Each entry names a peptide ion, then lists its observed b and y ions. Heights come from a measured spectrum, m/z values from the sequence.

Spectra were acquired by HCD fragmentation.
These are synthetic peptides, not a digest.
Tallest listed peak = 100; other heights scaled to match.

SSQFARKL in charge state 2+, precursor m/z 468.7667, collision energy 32
132.102 2 y1+
175.071 17 b2+
260.197 5 y2+
303.130 6 b3+
317.705 4 y5++
381.735 11 y6++
416.298 9 y3+
425.251 22 y7++
487.335 43 y4+
634.404 100 y5+
677.337 5 b6+
762.462 46 y6+
805.432 4 b7+
849.494 6 y7+

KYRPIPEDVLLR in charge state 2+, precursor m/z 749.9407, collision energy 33
175.119 65 y1+
448.267 52 b3+
500.267 6 b8++
500.355 96 y4+
549.801 14 b9++
606.343 9 b10++
615.382 22 y5+
658.404 6 b5+
662.885 6 b11++
685.893 11 y11++
841.478 16 y7+
884.499 11 b7+
999.526 100 b8+
1051.615 98 y9+
1098.594 14 b9+
1211.678 13 b10+
1324.762 22 b11+

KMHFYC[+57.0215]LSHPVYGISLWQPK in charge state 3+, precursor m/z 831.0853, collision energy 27
147.113 13 y1+
244.166 100 y2+
260.143 11 b2+
372.224 16 y3+
397.202 17 b3+
544.270 11 b4+
602.773 38 b9++
644.358 47 y11++
651.300 12 b10++
700.834 32 b11++
712.888 11 y12++
758.420 23 y6+
782.365 19 b12++
871.504 10 y7+
910.934 16 b15++
928.525 22 y8+
967.476 15 b16++
974.493 24 y16++
980.448 10 b7+
1048.027 38 y17++
1060.516 15 b17++
1067.480 16 b8+
1091.588 36 y9+
1116.557 25 y18++
1124.545 49 b18++
1204.539 41 b9+
1287.710 59 y11+

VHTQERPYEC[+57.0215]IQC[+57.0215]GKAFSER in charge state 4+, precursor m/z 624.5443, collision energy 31
175.119 18 y1+
237.135 40 b2+
338.182 4 b3+
376.196 2 b6++
391.194 4 y3+
477.727 4 y8++
538.262 9 y4+
541.756 4 y9++
570.775 4 b9++
595.283 36 b5+
598.298 4 y10++
609.299 29 y5+
650.791 9 b10++
653.305 2 b16+++
677.312 13 y16+++
678.313 7 y11++
702.328 4 b17+++
707.333 4 b11++
719.998 16 y17+++
737.394 4 y6+
753.681 100 y18+++
771.362 7 b12++
794.416 11 y7+
799.367 9 y19+++
824.366 2 y13++
872.893 7 y14++
879.888 7 b14++
954.446 13 y8+
1082.505 4 y9+
1413.658 4 b11+

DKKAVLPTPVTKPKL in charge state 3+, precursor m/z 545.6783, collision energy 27
132.102 9 y1+
244.129 5 b2+
260.197 2 y2+
328.211 5 b6++
357.250 10 y3+
372.224 3 b3+
376.737 15 b7++
391.760 100 y7++
427.261 46 b8++
443.261 3 b4+
475.787 2 b9++
485.345 3 y4+
490.811 18 y9++
525.321 5 b10++
542.330 7 b5+
547.353 4 y10++
586.392 20 y5+
632.405 4 y12++
639.893 2 b12++
655.414 30 b6+
685.461 10 y6+
696.453 8 y13++
752.466 3 b7+
782.513 84 y7+
853.514 24 b8+
883.561 5 y8+
980.614 6 y9+

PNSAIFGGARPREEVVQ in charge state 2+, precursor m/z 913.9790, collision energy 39
147.076 42 y1+
212.103 97 b2+
246.145 17 y2+
299.135 100 b3+
370.172 99 b4+
483.256 21 b5+
612.833 4 b12++
672.855 5 y12++
677.355 7 b13++
729.397 4 y13++
741.876 46 b14++
791.410 20 b15++
840.944 13 b16++
856.452 38 y7+
865.453 6 y16++
971.506 13 b10+
1140.612 5 y10+
1197.633 14 y11+
1344.702 14 y12+

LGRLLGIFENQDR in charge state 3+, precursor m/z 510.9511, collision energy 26
175.119 7 y1+
266.627 3 y4++
290.146 8 y2+
305.705 4 b6++
331.149 3 y5++
362.247 6 b7++
404.683 32 y6++
418.204 12 y3+
435.782 3 b8++
440.298 3 b4+
461.225 2 y7++
500.303 3 b9++
532.247 67 y4+
553.382 7 b5+
610.404 54 b6+
661.290 68 y5+
709.381 6 y12++
723.488 100 b7+
808.358 55 y6+
870.556 15 b8+
978.464 1 y8+
999.599 5 b9+

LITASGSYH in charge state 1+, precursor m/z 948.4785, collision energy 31
156.077 100 y1+
227.175 16 b2+
319.140 67 y2+
328.223 17 b3+
399.260 5 b4+
406.172 28 y3+
463.194 46 y4+
550.226 65 y5+
621.263 37 y6+
630.346 14 b7+
722.310 55 y7+
835.394 7 y8+

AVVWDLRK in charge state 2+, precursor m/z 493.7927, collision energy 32
147.113 2 y1+
171.113 74 b2+
270.181 11 b3+
303.214 3 y2+
359.206 18 y5++
408.740 55 y6++
416.298 65 y3+
456.261 2 b4+
458.274 7 y7++
531.325 48 y4+
571.287 3 b5+
717.404 100 y5+
816.473 75 y6+
915.541 1 y7+

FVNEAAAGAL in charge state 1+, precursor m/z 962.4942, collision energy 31
132.102 8 y1+
247.144 51 b2+
331.198 13 y4+
361.187 100 b3+
402.235 13 y5+
473.272 11 y6+
490.230 87 b4+
561.267 74 b5+
632.304 66 b6+
703.341 36 b7+
760.362 38 b8+
831.400 21 b9+

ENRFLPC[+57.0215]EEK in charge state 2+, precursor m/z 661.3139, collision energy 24
147.113 20 y1+
276.155 38 y2+
400.194 4 b3+
405.198 4 y3+
523.740 2 b8++
539.771 2 y8++
588.261 8 b9++
596.793 82 y9++
660.346 90 b5+
662.281 100 y5+
917.430 12 b7+
922.434 8 y7+
1046.472 50 b8+
1175.515 30 b9+

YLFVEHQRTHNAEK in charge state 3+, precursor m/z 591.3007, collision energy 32
147.113 4 y1+
276.155 3 y2+
277.155 16 b2+
347.193 4 y3+
424.223 3 b3+
461.235 5 y4+
492.254 2 y8++
537.280 4 b8++
560.784 13 y9++
598.294 2 y5+
625.305 19 y10++
674.839 27 y11++
699.342 2 y6+
713.355 1 b11++
748.374 100 y12++
748.873 73 b12++
804.916 20 y13++
813.395 2 b13++
855.443 2 y7+
983.502 4 y8+
1120.561 3 y9+
1249.603 2 y10+

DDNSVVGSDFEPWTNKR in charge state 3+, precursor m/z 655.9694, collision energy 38
175.119 15 y1+
231.061 13 b2+
303.214 4 y2+
345.104 6 b3+
401.222 15 y6++
417.257 5 y3+
432.136 8 b4+
518.305 11 y4+
640.307 2 y10++
668.818 5 y11++
704.384 11 y5+
718.352 3 y12++
801.437 100 y6+
930.479 16 y7+
1077.548 11 y8+
1192.575 4 y9+
1279.607 2 y10+
1336.628 8 y11+
1435.696 2 y12+